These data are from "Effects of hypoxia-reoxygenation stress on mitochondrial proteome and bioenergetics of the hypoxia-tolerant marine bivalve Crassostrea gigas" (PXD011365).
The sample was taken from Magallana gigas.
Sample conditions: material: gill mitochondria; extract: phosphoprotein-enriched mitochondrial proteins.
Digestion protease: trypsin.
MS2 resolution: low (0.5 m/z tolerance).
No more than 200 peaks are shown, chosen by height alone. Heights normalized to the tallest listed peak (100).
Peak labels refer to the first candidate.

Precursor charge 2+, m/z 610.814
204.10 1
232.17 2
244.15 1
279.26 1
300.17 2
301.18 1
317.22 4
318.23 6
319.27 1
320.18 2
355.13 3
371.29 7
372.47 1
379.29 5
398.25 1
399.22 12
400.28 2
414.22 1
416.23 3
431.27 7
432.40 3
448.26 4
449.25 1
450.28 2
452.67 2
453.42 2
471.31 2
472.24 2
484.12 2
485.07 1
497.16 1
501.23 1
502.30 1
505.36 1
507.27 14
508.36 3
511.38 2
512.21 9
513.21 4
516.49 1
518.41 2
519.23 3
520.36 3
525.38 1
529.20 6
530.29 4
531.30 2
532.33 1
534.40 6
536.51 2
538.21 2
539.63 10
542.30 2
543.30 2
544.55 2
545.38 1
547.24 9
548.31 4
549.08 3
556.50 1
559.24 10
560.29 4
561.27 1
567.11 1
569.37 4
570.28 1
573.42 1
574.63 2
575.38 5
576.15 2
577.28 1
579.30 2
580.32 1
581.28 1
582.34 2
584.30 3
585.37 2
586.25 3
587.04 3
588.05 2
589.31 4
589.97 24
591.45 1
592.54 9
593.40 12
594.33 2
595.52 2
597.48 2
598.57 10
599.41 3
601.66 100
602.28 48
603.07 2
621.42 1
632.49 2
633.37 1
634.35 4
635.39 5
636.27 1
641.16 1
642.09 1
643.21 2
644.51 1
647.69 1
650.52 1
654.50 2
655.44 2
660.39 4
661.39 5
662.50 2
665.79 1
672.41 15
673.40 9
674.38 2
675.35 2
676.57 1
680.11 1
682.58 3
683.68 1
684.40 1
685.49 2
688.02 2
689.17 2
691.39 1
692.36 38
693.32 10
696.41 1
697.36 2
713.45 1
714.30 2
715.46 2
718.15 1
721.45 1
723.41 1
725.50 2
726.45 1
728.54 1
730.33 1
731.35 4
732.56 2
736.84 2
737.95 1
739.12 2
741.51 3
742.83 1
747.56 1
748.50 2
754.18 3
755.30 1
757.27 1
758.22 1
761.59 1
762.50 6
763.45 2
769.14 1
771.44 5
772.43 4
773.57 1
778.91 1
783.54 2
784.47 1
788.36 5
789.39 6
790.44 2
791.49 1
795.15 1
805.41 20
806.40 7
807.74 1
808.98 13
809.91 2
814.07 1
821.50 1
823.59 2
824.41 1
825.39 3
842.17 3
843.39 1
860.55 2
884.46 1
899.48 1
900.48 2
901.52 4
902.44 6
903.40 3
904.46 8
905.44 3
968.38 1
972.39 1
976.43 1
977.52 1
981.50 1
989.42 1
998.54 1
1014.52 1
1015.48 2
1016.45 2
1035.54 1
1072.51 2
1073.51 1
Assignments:
* 232.17 = y2 +GR
* 379.29 = y3 +F
* 450.28 = y4 +A
* 507.27 = y5 +G
* 635.39 = y6 +Q
* 692.36 = y7 +G
* 805.41 = y8 +L
* 904.46 = y9 +V
* 547.24 = y11^2 +GM
* 317.22 = b3 +QGM
* 416.23 = b4 +V
* 529.20 = b5 +L
* 586.25 = b6 +G
* 771.44 = b8 +QG
* 788.36 = y8-17
* 399.22 = b4-17
* 512.21 = b5-17
* 697.36 = b7-17
* 825.39 = b9-17
* 601.66 = precursor-18^2
* 400.28 = b4-17+i
* 508.36 = y5+i
* 513.21 = b5-17+i
* 636.27 = y6+i
* 693.32 = y7+i
* 806.40 = y8+i
* 905.44 = y9+i
Candidate: QGMVLGQGAFGR (confidence 0.99)
Formula: C52H85N17O15S; Calculated monoisotopic mass: 1219.6132 Da; Matched intensity: 37%; Bonds covered: 9 of 11; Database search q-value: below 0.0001